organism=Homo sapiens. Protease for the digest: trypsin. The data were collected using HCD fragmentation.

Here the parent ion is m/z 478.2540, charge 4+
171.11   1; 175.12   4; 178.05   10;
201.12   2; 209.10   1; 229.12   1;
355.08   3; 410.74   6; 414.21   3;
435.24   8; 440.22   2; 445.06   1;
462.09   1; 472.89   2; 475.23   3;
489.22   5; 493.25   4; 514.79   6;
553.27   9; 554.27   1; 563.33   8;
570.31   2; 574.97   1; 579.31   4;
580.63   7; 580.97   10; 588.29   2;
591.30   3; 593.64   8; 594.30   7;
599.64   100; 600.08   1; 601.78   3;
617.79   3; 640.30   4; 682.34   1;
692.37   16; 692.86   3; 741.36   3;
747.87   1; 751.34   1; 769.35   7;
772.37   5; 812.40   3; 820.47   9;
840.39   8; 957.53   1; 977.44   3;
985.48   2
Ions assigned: 171.11 -> b2, 175.12 -> y1, 209.10 -> int(AH), 410.74 -> y6 2+, 414.21 -> int(GARE), 435.24 -> y3, 514.79 -> y8 2+, 563.33 -> y4, 570.31 -> y9-H2O 2+, 579.31 -> y9 2+, 580.63 -> y14 3+, 580.97 -> y14 3+ 13C, 599.64 -> y15 3+, 692.37 -> y5, 747.87 -> y12-H2O 2+, 820.47 -> y6, 957.53 -> y7
Leading candidate: IGAREPEEAHKEKPYR
Certainty: 99%
Chemical formula: C83H132N26O26; Theoretical neutral mass: 1908.9806 Da; Matched intensity: 62%; Bonds covered: 10 of 15; Protein: Polynucleotide 5'-hydroxyl-kinase NOL9 (NOL9, Q5SY16); Organism: Homo sapiens; Precursor neutral mass: 1908.987 Da; Residues whose order the peaks leave open: A3-E7, P14-Y15